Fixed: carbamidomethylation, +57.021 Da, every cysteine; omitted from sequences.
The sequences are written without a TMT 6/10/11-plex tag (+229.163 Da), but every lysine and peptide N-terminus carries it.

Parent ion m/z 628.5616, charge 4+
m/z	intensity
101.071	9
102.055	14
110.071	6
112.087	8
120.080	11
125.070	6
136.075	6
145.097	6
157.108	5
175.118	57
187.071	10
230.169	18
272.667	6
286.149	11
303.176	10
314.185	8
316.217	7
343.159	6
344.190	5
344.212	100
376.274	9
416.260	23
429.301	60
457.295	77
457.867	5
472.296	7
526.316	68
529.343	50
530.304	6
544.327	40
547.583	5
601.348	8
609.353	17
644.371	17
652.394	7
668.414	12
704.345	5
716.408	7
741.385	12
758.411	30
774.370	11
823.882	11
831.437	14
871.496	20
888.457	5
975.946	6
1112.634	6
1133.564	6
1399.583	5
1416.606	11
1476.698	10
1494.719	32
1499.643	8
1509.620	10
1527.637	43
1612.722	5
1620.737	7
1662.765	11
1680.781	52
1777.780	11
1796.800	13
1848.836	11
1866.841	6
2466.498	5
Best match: NISTADGESQEQILNDLLQR and a potassium ion in place of a proton (+37.956 Da), position not fixed by the fragments (confidence 0.90)
Protein match: Ubiquitin conjugation factor E4 A (NEMVEDRAFT_v1g240861, A7RUX2) | Observed mass: 2510.217 Da
What each peak is:
101.071	9	immonium Q
102.055	14	immonium E
110.071	6	?
112.087	8	immonium R-NH3
120.080	11	?
125.070	6	?
136.075	6	?
145.097	6	?
157.108	5	y1-H2O
175.118	57	y1
187.071	10	int AD
230.169	18	tag ion
272.667	6	?
286.149	11	y2-NH3
303.176	10	y2
314.185	8	?
316.217	7	a1
343.159	6	int LND
344.190	5	?
344.212	100	b1
376.274	9	?
416.260	23	y3
429.301	60	a2
457.295	77	b2
457.867	5	?
472.296	7	?
526.316	68	b3-H2O
529.343	50	y4
530.304	6	?
544.327	40	b3
547.583	5	?
601.348	8	?
609.353	17	?
644.371	17	y5
652.394	7	?
668.414	12	?
704.345	5	y11^2+
716.408	7	b5
741.385	12	y6-NH3
758.411	30	y6
774.370	11	?
823.882	11	?
831.437	14	b6
871.496	20	y7
888.457	5	b7
975.946	6	y17-NH3^2+
1112.634	6	y9
1133.564	6	?
1399.583	5	b11
1416.606	11	?
1476.698	10	y12-H2O
1494.719	32	y12
1499.643	8	a12
1509.620	10	b12-H2O
1527.637	43	b12
1612.722	5	?
1620.737	7	?
1662.765	11	y14-H2O
1680.781	52	y14
1777.780	11	?
1796.800	13	?
1848.836	11	y16-H2O
1866.841	6	y16
2466.498	5	?

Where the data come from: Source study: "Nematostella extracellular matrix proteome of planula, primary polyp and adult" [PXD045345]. The biological material was derived from Nematostella vectensis. The sample: material: decellularized mesoglea (extracellular matrix). Proteolytic enzyme: trypsin. Tandem mass spectra were obtained on Q Exactive.